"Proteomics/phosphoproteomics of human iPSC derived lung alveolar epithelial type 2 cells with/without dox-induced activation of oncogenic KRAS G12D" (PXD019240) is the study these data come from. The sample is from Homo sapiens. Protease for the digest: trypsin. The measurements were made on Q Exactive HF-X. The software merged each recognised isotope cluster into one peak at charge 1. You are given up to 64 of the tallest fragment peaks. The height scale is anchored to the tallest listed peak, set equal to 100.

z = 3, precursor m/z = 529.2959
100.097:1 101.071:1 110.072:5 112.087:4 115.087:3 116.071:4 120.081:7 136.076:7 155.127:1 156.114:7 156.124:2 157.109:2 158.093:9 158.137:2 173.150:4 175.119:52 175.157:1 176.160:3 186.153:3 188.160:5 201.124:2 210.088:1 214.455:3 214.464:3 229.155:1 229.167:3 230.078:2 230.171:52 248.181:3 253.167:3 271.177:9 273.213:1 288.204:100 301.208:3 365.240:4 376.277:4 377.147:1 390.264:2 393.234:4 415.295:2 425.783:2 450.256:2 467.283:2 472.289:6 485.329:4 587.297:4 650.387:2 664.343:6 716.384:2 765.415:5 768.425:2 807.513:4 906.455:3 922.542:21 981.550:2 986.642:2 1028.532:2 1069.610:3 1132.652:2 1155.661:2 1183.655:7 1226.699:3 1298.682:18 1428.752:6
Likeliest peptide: [+229.1629]-YGK[+229.1629]DFNDIR (prob. 0.99)
Modifications: a TMT 6/10/11-plex tag on the N-terminus and a TMT 6/10/11-plex tag on K3; Chemical formula: C66[13C]8H114N16[15N]2O20; Calculated mass: 1584.8666 Da; Matched intensity: 73%; Bond coverage: 8 of 8; Neutral mass: 1584.866 Da
Fragment assignments:
| m/z | ion |
|---|---|
| 112.087 | immonium R-NH3 |
| 120.081 | immonium F |
| 136.076 | immonium Y |
| 157.109 | y1-H2O |
| 158.093 | y1-NH3 |
| 175.119 | y1 |
| 230.078 | internal ND |
| 230.171 | whole tag |
| 271.177 | y2-NH3 |
| 288.204 | y2 |
| 365.240 | a1 |
| 377.147 | internal DFN |
| 393.234 | b1 |
| 450.256 | b2 |
| 664.343 | y5 |
| 807.513 | b3 |
| 922.542 | b4 |
| 1069.610 | b5 |
| 1155.661 | a6 |
| 1183.655 | b6 |
| 1298.682 | b7 |